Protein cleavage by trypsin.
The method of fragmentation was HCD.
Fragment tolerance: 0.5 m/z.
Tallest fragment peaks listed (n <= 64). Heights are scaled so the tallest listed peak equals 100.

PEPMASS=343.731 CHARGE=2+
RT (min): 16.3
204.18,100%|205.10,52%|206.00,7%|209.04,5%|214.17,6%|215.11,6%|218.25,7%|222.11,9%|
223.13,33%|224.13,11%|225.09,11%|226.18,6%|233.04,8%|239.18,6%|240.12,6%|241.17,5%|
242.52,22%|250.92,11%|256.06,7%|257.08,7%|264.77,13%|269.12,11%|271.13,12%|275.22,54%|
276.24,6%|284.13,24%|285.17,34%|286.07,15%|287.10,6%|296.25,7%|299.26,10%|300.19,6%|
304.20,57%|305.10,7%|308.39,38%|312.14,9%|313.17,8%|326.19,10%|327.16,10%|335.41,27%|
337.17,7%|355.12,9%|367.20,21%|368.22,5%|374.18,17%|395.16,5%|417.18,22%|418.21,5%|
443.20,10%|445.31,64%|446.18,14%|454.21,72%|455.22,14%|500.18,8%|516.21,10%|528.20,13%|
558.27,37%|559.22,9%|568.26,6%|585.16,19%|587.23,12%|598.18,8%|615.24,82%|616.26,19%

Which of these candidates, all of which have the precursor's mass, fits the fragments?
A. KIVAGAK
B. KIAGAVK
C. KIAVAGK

C. b and y ions matched: 7 for A, 7 for B and 9 for C.

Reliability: confident
Interpreted peaks:
204.18	y2
214.17	a2
223.13	y5 2+
225.09	b2-NH3
275.22	y3
285.17	a3
296.25	b3-NH3
374.18	y4
445.31	y5
446.18	y5 isotope
558.27	y6
559.22	y6 isotope